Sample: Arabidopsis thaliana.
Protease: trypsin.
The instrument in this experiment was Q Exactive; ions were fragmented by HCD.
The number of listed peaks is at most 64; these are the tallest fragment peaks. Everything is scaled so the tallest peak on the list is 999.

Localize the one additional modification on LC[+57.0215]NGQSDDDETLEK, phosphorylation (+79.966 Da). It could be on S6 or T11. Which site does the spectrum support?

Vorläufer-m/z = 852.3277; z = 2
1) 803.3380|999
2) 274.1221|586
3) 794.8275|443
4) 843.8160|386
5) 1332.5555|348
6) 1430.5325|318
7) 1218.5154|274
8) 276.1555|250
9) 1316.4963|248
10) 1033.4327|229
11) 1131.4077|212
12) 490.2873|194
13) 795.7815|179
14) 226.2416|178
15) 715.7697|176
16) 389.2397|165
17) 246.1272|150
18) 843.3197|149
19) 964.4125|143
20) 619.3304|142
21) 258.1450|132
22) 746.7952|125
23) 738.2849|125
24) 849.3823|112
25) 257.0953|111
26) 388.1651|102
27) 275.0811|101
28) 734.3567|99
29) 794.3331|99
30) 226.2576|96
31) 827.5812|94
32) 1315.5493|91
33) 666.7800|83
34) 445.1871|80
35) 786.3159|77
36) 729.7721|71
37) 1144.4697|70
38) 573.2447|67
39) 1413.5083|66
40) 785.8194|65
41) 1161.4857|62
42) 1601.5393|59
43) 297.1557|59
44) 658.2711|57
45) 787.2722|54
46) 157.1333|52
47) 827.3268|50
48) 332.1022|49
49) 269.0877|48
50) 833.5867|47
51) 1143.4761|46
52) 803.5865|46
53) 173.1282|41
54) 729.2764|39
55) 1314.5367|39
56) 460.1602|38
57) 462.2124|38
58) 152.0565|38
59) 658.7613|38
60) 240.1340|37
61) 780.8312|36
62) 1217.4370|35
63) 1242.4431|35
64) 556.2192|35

Result: site S6, LC[+57.0215]NGQS[+79.9663]DDDETLEK. Ion(s) y4 at 490.2873, y5 at 619.3304 and y8 at 964.4125: match for S6, no match for T11.

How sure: confident
Fragment annotation: y2 (276.1555), y3 (389.2397), y4 (490.2873), y5 (619.3304), y6 (734.3567), y7 (849.3823), y8 (964.4125), y9 (1131.4077), y11 (1316.4963), y12 (1430.5325), y12++ (715.7697), y13++ (795.7815), b2 (274.1221), b3 (388.1651), b4 (445.1871), b5 (573.2447), y2-H2O (258.1450), y9-H3PO4 (1033.4327), y10-H3PO4 (1161.4857), y10-NH3 (1242.4431), y11-H3PO4 (1218.5154), y12-H3PO4 (1332.5555), y12-NH3 (1413.5083), y12-H3PO4++ (666.7800), y13-H3PO4++ (746.7952), y13-NH3++ (787.2722), b5-NH3 (556.2192), b11-H3PO4 (1217.4370), a2 (246.1272), precursor-H3PO4++ (803.3380), precursor-H2O++ (843.3197), precursor-NH3++ (843.8160), int. C[+57.0215]N (275.0811), int. C[+57.0215]NG (332.1022), int. C[+57.0215]NGQ (460.1602)